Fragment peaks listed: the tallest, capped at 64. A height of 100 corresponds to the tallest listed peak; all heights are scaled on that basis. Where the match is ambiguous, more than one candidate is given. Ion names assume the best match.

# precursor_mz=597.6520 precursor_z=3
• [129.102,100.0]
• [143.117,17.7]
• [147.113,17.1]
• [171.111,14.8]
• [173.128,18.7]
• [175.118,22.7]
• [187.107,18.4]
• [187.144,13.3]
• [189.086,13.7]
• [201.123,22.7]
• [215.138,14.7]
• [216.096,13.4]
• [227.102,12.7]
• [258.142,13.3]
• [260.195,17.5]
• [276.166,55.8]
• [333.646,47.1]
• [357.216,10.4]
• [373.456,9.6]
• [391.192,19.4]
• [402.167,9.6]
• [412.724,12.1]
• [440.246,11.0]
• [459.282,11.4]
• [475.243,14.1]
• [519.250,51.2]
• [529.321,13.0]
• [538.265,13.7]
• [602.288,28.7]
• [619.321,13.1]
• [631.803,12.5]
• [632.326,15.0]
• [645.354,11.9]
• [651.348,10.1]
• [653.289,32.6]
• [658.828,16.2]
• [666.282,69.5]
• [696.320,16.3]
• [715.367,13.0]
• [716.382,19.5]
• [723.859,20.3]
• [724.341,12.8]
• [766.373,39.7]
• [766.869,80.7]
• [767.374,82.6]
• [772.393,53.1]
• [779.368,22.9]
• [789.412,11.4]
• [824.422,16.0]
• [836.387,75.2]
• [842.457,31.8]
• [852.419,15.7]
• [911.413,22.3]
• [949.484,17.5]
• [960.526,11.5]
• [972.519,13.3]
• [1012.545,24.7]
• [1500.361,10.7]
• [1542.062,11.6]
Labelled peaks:
  175.118 y1+ +R
  276.166 y2+ +T
  391.192 y3+ +D
  519.250 y4+ +Q
  666.282 y5+ +M[Oxidation]
  333.646 y5++
  779.368 y6+ +L
  836.387 y7+ +G
  475.243 y8++ +L
  631.803 y11++ +PES
  842.457 b8+
  602.288 y5-CH4SO+
  715.367 y6-CH4SO+
  772.393 y7-CH4SO+
  412.724 b8-H2O++
  258.142 int. SLG
Peptide call: VKLTSPESLGLM[Oxidation]QDTR, probability 90%
PTMs: oxidation on M12
Chemical formula: C75H131N21O27S
Bonds covered: 9 of 15
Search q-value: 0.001
Stretches of unproven order: V1-S5, P6-S8

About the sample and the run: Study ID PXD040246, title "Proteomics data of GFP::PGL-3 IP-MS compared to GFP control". The sample was prepared from Caenorhabditis elegans. Sample details: material: embryos; treatment: heat stress (26 °C); extract: GFP-Trap immunoprecipitation. The protein sample was treated with trypsin for digestion. Run on Orbitrap Exploris 480, fragmented with HCD.